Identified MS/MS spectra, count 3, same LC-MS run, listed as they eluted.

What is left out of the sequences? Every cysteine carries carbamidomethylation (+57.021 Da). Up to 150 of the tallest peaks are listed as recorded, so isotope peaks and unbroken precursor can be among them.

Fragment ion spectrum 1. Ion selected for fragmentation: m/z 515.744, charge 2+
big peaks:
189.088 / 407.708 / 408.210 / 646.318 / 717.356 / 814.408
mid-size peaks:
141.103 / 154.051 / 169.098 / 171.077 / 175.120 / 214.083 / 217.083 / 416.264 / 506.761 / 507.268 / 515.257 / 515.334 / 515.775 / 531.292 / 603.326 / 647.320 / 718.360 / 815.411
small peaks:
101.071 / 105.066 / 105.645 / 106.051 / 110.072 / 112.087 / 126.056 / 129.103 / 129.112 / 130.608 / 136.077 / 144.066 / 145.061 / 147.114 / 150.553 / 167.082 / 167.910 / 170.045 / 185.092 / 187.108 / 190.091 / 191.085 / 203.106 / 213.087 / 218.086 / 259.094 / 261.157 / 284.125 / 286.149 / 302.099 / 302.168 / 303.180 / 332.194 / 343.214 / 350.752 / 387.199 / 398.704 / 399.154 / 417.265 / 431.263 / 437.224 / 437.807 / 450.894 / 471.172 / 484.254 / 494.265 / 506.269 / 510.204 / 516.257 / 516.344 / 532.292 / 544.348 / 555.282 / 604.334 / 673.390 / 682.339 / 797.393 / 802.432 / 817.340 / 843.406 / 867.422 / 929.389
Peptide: SEPADDLQR (firm, 99%)
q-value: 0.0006
Explained peaks:
* 175.120 = y1+
* 303.180 = y2+
* 416.264 = y3+
* 531.292 = y4+
* 646.318 = y5+
* 717.356 = y6+
* 814.408 = y7+
* 407.708 = y7++
* 217.083 = b2+
* 286.149 = y2-NH3+
* 398.704 = y7-H2O++
* 189.088 = a2+
* 141.103 = int PA-CO
* 169.098 = int PA
* 284.125 = int PAD
* 302.099 = int ADD
* 399.154 = int PADD
* 101.071 = immonium Q
* 112.087 = immonium R-NH3
* 190.091 = a2+ isotope
* 218.086 = b2+ isotope
* 408.210 = y7++ isotope
* 417.265 = y3+ isotope
* 532.292 = y4+ isotope
* 647.320 = y5+ isotope
* 718.360 = y6+ isotope
* 815.411 = y7+ isotope

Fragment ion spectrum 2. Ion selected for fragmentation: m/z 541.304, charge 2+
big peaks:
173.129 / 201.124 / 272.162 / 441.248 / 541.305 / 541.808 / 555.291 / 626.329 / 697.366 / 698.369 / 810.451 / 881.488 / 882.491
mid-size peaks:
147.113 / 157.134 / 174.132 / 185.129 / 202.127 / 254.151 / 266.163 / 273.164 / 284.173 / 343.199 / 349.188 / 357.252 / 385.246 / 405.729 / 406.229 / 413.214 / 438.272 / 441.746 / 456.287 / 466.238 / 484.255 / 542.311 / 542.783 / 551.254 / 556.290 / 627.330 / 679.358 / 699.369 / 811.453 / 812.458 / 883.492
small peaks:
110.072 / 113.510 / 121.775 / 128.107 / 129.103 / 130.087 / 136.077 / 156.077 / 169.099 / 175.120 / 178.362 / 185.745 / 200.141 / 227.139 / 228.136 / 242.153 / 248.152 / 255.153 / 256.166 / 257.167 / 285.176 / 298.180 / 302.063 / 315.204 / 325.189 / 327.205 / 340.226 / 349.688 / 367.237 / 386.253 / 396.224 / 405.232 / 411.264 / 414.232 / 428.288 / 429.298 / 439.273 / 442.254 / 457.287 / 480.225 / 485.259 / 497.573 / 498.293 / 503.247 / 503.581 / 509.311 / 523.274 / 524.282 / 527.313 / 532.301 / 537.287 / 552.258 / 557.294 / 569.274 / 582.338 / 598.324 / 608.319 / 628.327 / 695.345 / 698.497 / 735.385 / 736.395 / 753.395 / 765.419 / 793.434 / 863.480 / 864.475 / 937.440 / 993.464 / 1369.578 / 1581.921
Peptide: SLALAAAAEHK (firm, 99%)
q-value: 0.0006
Explained peaks:
* 147.113 = y1+
* 284.173 = y2+
* 413.214 = y3+
* 484.255 = y4+
* 555.291 = y5+
* 626.329 = y6+
* 697.366 = y7+
* 349.188 = y7++
* 810.451 = y8+
* 405.729 = y8++
* 881.488 = y9+
* 441.248 = y9++
* 201.124 = b2+
* 272.162 = b3+
* 385.246 = b4+
* 456.287 = b5+
* 129.103 = y1-H2O+
* 130.087 = y1-NH3+
* 266.163 = y2-H2O+
* 466.238 = y4-H2O+
* 608.319 = y6-H2O+
* 679.358 = y7-H2O+
* 863.480 = y9-H2O+
* 254.151 = b3-H2O+
* 367.237 = b4-H2O+
* 438.272 = b5-H2O+
* 509.311 = b6-H2O+
* 173.129 = a2+
* 357.252 = a4+
* 428.288 = a5+
* 532.301 = parent-H2O++
* 541.305 = parent++
* 157.134 = int LA-CO
* 185.129 = int LA
* 256.166 = int ALA
* 327.205 = int ALAA
* 110.072 = immonium H
* 174.132 = a2+ isotope
* 202.127 = b2+ isotope
* 255.153 = b3-H2O+ isotope
* 257.167 = int ALA isotope
* 273.164 = b3+ isotope
* 285.176 = y2+ isotope
* 349.688 = y7++ isotope
* 386.253 = b4+ isotope
* 406.229 = y8++ isotope
* 439.273 = b5-H2O+ isotope
* 441.746 = y9++ isotope
* 457.287 = b5+ isotope
* 485.259 = y4+ isotope
* 541.808 = parent++ isotope
* 542.311 = parent++ 2nd isotope
* 556.290 = y5+ isotope
* 557.294 = y5+ 2nd isotope
* 627.330 = y6+ isotope
* 698.369 = y7+ isotope
* 699.369 = y7+ 2nd isotope
* 811.453 = y8+ isotope
* 812.458 = y8+ 2nd isotope
* 882.491 = y9+ isotope
* 883.492 = y9+ 2nd isotope

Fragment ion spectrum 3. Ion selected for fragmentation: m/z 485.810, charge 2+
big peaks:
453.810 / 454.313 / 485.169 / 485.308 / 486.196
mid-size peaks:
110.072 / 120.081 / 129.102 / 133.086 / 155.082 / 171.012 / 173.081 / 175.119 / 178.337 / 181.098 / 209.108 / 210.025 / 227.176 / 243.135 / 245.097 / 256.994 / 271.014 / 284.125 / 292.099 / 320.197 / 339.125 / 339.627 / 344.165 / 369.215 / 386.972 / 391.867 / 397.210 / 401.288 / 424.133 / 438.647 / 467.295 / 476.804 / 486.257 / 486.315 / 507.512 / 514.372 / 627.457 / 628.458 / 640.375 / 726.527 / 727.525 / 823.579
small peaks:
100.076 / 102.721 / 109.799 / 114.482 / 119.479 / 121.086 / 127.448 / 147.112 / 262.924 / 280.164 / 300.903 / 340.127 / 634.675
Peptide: M[+15.9949]PVLLLLR (firm, 99%)
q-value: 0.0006
Explained peaks:
* 175.119 = y1+
* 401.288 = y3+
* 514.372 = y4+
* 627.457 = y5+
* 726.527 = y6+
* 823.579 = y7+
* 245.097 = b2+
* 344.165 = b3+
* 181.098 = b2-CH4SO+
* 453.810 = parent-CH4SO++
* 476.804 = parent-H2O++
* 454.313 = parent-CH4SO++ isotope
* 628.458 = y5+ isotope
* 727.525 = y6+ isotope

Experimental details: Organism: Homo sapiens. Hypotonic sperm lysis, reduction/alkylation, HCl acid extraction and TCA precipitation of protamines; SDS-PAGE protamine 1/2 bands digested with trypsin, chymotrypsin or elastase; nanoLC C18 30 min gradient, Orbitrap Fusion Lumos data-dependent MS/MS. Sample details: material: sperm; extract: acid-extracted protamines, gel bands of protamine 1 and 2. The sample was digested using trypsin. Instrument: Orbitrap Fusion Lumos.